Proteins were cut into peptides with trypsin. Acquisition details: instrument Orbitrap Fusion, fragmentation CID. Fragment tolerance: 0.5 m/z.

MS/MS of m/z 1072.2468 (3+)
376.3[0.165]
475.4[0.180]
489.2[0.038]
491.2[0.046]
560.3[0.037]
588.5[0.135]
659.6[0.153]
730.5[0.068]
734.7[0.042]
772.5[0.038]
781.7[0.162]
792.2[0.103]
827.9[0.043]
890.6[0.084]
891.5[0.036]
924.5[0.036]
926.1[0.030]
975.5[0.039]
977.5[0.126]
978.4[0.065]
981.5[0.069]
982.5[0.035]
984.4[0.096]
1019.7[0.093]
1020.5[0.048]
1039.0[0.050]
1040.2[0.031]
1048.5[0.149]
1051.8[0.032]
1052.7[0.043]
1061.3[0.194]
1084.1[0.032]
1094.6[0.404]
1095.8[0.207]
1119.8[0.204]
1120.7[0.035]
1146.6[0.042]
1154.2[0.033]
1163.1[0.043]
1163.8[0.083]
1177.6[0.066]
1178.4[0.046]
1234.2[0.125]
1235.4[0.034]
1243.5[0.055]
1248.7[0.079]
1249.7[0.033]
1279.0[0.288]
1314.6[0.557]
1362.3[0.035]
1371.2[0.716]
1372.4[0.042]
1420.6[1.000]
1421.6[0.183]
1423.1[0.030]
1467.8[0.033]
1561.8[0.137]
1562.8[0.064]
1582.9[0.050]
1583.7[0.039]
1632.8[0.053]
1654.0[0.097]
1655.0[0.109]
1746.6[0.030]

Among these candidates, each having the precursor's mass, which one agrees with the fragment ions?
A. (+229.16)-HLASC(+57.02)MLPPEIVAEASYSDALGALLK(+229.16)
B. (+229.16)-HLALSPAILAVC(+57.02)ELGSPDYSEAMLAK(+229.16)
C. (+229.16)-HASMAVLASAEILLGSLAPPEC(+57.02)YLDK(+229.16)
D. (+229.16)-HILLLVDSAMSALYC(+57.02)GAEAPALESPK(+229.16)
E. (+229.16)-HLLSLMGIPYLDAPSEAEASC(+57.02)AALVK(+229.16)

E - (+229.16)-HLLSLMGIPYLDAPSEAEASC(+57.02)AALVK(+229.16). Match counts for b and y ions: 7 for A, 6 for B, 5 for C, 6 for D and 35 for E.

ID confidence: 0.99
Annotated peaks: 376.3 y_1, 475.4 y_2, 588.5 y_3, 659.6 y_4, 730.5 y_5, 890.6 y_6, 977.5 y_7, 1048.5 y_8, 1177.6 y_9, 1248.7 y_10, 1561.8 y_13, 781.7 y_13^2+, 1632.8 y_14, 1061.3 y_18^2+, 1146.6 y_20^2+, 924.5 b_6, 981.5 b_7, 491.2 b_7^2+, 1094.6 b_8, 1467.8 b_11, 1582.9 b_12, 792.2 b_12^2+, 1654.0 b_13, 984.4 b_16^2+, 1019.7 b_17^2+, 1084.1 b_18^2+, 1119.8 b_19^2+, 1163.1 b_20^2+, 1279.0 b_22^2+, 1314.6 b_23^2+, 1420.6 b_25^2+, 772.5 y_13-H2O^2+, 1154.2 b_20-H2O^2+, 1234.2 b_21-H2O^2+, 891.5 y_6 M+1, 978.4 y_7 M+1, 982.5 b_7 M+1, 1095.8 b_8 M+1, 1178.4 y_9 M+1, 1249.7 y_10 M+1, 1562.8 y_13 M+1, 1583.7 b_12 M+1, 1655.0 b_13 M+1